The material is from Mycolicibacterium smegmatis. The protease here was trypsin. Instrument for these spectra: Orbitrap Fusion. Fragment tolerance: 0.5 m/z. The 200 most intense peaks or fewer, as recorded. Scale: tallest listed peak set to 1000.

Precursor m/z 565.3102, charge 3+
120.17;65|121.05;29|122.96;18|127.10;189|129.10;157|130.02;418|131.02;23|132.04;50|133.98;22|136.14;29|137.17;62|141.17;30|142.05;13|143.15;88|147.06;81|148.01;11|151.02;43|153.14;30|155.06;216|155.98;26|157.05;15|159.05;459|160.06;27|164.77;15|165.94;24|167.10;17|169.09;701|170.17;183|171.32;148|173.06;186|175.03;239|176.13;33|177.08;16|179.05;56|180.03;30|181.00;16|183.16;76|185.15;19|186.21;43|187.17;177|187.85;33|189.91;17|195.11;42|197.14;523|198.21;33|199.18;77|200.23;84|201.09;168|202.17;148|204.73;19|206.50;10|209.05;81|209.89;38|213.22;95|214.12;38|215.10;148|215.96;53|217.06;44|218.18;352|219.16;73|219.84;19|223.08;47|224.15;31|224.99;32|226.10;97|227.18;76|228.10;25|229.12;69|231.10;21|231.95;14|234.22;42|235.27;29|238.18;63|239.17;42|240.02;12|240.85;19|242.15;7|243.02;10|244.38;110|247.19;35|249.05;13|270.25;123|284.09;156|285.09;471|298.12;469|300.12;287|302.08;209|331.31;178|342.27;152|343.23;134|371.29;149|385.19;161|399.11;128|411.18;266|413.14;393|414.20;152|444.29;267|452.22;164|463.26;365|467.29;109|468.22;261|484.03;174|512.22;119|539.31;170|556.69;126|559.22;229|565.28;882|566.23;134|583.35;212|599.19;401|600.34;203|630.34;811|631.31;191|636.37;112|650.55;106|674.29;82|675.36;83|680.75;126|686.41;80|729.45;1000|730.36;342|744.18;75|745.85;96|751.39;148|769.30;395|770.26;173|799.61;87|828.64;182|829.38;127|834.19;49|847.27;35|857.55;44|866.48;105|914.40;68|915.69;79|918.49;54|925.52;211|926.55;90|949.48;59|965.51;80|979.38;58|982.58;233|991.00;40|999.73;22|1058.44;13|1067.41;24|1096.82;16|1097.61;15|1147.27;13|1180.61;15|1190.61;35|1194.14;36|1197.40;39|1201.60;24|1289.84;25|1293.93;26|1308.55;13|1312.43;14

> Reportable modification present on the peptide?
No, none to report.

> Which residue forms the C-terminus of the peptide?
K, lysine.

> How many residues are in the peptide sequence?
Length: 16 residues.

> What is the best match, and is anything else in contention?
WDPAELGPVVADLLAK
Est. probability: 99%

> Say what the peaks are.
147.06: y1, 218.18: y2, 331.31: y3, 444.29: y4, 630.34: y6, 729.45: y7, 925.52: y9, 463.26: y9++, 982.58: y10, 302.08: b2, 399.11: b3, 599.19: b5, 769.30: b7, 866.48: b8, 129.10: y1-H2O, 130.02: y1-NH3, 201.09: y2-NH3, 284.09: b2-H2O, 452.22: b4-H2O, 751.39: b7-H2O, 159.05: W immonium, 600.34: b5 isotope, 631.31: y6 isotope, 730.36: y7 isotope, 770.26: b7 isotope, 926.55: y9 isotope

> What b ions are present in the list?
b2, b3, b5, b7 and b8.